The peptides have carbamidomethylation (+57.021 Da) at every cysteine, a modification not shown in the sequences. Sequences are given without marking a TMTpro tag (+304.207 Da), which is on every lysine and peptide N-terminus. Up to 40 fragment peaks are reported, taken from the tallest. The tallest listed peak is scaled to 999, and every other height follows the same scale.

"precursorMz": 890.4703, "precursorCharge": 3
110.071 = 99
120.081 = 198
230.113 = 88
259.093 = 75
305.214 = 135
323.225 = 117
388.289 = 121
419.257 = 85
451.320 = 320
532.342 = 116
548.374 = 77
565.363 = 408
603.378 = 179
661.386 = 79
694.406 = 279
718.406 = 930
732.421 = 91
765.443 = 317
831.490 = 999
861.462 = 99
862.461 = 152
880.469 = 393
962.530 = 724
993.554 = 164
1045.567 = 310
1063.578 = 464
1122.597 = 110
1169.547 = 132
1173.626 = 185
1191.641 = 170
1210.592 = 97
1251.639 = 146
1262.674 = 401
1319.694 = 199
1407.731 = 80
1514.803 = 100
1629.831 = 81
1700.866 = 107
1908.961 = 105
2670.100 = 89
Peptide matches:
1) NIADLMTQAGVEELDAENK (confidence 99%)
PTMs: only the fixed ones; Chemical formula: C101[13C]14H191N25[15N]4O40S; Monoisotopic mass: 2668.3875 Da; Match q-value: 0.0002; Protein match: Heat shock factor-binding protein 1 (Hsbp1, Q8K3X8); Position in protein: 51-69; Taxon: Rattus norvegicus
Assignments: 230.11 is int(TQ); 259.09 is int(EE); 305.21 is whole tag; 419.26 is b_1; 451.32 is y_1; 532.34 is b_2; 565.36 is y_2; 603.38 is b_3; 694.41 is y_3; 718.41 is b_4; 765.44 is y_4; 831.49 is b_5; 862.46 is y_5-H2O; 880.47 is y_5; 962.53 is b_6; 993.55 is y_6; 1045.57 is b_7-H2O; 1063.58 is b_7; 1122.60 is y_7; 1173.63 is b_8-H2O; 1191.64 is b_8; 1251.64 is y_8; 1262.67 is b_9; 1319.69 is b_10; 1407.73 is y_10

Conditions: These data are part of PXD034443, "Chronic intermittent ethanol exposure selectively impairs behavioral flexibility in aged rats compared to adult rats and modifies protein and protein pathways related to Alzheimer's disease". Taxonomy: Rattus norvegicus. Conditions of this sample: material: hippocampus; time: aged (70 weeks old at start); tmt mix: ethanol gavage and water gavage rats; fraction: 23. Digest: trypsin. The instrument was Q Exactive HF.